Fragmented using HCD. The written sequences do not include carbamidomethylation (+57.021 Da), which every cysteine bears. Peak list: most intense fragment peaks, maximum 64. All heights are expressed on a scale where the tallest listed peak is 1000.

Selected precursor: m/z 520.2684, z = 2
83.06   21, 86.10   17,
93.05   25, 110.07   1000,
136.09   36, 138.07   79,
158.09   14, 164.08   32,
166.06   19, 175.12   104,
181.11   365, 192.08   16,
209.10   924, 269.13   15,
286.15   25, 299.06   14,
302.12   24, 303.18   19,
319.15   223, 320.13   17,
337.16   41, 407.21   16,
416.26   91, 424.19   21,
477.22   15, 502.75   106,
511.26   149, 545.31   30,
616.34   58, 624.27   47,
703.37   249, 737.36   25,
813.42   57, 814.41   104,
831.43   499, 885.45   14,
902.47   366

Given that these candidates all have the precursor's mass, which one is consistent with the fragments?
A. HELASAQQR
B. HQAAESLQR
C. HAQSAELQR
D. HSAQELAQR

Candidate C, HAQSAELQR. The matched b and y ions number 4 for A, 9 for B, 13 for C and 6 for D.

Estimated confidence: confident, 99%
Annotation: immonium L/I (86.10), immonium H (110.07), y1-NH3+ (158.09), y1+ (175.12), a2+ (181.11), b2+ (209.10), y2-NH3+ (286.15), y2+ (303.18), b3-H2O+ (319.15), b3-NH3+ (320.13), b3+ (337.16), y7-H2O++ (407.21), y3+ (416.26), b4+ (424.19), b5-H2O+ (477.22), prec-H2O++ (511.26), y4+ (545.31), y5+ (616.34), b6+ (624.27), y6+ (703.37), b7+ (737.36), y7-H2O+ (813.42), y7-NH3+ (814.41), y7+ (831.43), y8-NH3+ (885.45), y8+ (902.47)